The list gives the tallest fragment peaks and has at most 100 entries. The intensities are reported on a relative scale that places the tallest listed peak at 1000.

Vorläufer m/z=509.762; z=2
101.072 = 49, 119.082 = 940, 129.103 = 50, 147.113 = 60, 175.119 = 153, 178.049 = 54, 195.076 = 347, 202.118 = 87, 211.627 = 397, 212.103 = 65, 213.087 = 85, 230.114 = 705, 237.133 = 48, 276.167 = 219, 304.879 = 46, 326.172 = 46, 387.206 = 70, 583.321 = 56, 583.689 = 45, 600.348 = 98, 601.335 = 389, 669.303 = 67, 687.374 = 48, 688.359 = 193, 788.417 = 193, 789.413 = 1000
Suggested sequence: TQTSPVQ(+0.98)TR
Reliability: fairly high, 95%
Calculated monoisotopic mass: 1017.5091 Da
Explained intensity: 55%
Cleavages seen: 5 of 8
Measured neutral mass: 1017.509 Da
Peak annotations:
101.072	imm. Q
175.119	y(1)
202.118	a(2)
212.103	b(2)-H2O
213.087	b(2)-NH3
230.114	b(2)
276.167	y(2)
326.172	PVQ(+0.98) internal
583.321	y(5)-H2O
601.335	y(5)
688.359	y(6)
789.413	y(7)

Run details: The sample was obtained from Bacillus subtilis subsp. subtilis str. 168. Sample conditions: strain: 168. The proteins underwent trypsin digestion. The data come from Q Exactive.